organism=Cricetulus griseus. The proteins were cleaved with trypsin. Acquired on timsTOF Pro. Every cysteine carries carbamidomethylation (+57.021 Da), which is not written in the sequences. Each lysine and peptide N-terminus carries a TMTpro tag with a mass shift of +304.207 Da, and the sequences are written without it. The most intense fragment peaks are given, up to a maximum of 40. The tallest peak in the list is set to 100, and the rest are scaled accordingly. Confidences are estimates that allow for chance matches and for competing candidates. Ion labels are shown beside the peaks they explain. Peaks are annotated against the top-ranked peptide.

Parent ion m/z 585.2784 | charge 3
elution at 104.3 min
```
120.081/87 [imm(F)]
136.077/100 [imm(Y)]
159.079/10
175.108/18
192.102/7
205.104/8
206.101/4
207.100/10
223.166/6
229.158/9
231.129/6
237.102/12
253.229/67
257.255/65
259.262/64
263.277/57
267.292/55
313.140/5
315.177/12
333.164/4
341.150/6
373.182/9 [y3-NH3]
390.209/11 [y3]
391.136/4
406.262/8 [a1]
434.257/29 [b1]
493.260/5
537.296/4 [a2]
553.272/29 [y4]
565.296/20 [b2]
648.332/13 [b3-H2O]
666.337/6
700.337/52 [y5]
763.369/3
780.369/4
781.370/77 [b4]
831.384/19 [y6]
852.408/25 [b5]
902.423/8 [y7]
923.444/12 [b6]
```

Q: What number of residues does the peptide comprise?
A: Number of residues: 12.

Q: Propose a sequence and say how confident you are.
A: EMTDAAMFYTNR
Certainty: firm
Other possibilities: none